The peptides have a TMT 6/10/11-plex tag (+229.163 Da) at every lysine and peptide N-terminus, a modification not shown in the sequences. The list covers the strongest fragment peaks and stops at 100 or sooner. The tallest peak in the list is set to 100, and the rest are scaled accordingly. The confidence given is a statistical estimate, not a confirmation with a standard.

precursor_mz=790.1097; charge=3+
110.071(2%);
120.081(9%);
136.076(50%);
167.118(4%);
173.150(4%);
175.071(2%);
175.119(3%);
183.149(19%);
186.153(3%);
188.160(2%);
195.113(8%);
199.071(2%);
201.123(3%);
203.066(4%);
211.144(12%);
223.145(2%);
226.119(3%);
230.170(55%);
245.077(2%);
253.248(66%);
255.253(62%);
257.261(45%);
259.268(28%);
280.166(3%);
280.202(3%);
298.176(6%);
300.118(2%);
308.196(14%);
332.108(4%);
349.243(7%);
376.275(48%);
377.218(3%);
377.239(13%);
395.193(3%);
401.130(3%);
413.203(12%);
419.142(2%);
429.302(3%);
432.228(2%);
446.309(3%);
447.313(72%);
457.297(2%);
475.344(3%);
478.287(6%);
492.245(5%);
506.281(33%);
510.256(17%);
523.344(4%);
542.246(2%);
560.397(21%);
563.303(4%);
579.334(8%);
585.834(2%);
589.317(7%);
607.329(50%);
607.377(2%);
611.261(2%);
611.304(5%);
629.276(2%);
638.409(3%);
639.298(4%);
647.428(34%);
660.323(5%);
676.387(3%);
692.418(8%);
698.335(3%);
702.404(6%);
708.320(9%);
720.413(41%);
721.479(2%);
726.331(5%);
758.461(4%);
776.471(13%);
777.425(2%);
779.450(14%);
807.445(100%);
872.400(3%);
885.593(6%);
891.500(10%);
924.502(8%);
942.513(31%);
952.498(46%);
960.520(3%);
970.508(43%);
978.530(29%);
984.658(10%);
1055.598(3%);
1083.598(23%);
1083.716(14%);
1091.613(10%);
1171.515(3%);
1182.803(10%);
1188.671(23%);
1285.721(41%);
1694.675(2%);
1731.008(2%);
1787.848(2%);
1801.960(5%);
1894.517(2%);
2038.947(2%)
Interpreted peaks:
* 120.08 = Imm-F
* 136.08 = Imm-Y
* 167.12 = internal PP-CO
* 175.07 = internal SD-CO
* 183.15 = internal LP-CO
* 195.11 = internal PP
* 201.12 = internal LS
* 203.07 = internal SD
* 211.14 = internal LP
* 230.17 = whole tag
* 245.08 = internal DE
* 280.17 = internal PLS-H2O
* 298.18 = internal PLS
* 308.20 = internal LPP
* 332.11 = internal SDE
* 349.24 = a1
* 376.28 = y1
* 377.24 = b1
* 413.20 = internal PLSD
* 419.14 = internal SDES
* 429.30 = y2-H2O
* 447.31 = y2
* 478.29 = a2
* 506.28 = b2
* 510.26 = internal PPLSD
* 542.25 = internal PLSDE
* 560.40 = y3
* 579.33 = a3
* 585.83 = y9-H2O^2+
* 589.32 = b3-H2O
* 607.33 = b3
* 629.28 = internal PLSDES
* 639.30 = internal PPLSDE
* 647.43 = y4
* 692.42 = a4
* 702.40 = b4-H2O
* 720.41 = b4
* 758.46 = y5-H2O
* 776.47 = y5
* 779.45 = a5
* 807.45 = b5
* 891.50 = y6
* 942.51 = a6
* 952.50 = b6-H2O
* 960.52 = y7-H2O
* 970.51 = b6
* 978.53 = y7
* 1055.60 = a7
* 1083.60 = b7
* 1091.61 = y8
* 1188.67 = y9
* 1285.72 = y10
Proposed sequence: FETLSYLPPLSDESIAK
Chance of being right: 99%
Modified residues: only the fixed ones
Formula: C104[13C]8H176N20[15N]2O33
Error: +3.9 ppm
Share of listed intensity explained: 73%
Protein's organism: Pisum sativum
Precursor neutral mass: 2367.307 Da

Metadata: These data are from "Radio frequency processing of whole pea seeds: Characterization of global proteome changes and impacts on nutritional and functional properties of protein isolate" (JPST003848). Biological source: Lathyrus oleraceus subsp. oleraceus. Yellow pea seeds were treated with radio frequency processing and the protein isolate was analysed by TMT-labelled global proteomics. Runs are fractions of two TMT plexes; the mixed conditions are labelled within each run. Sample details: material: seed protein isolate. The proteins underwent trypsin digestion. Acquired on Q Exactive.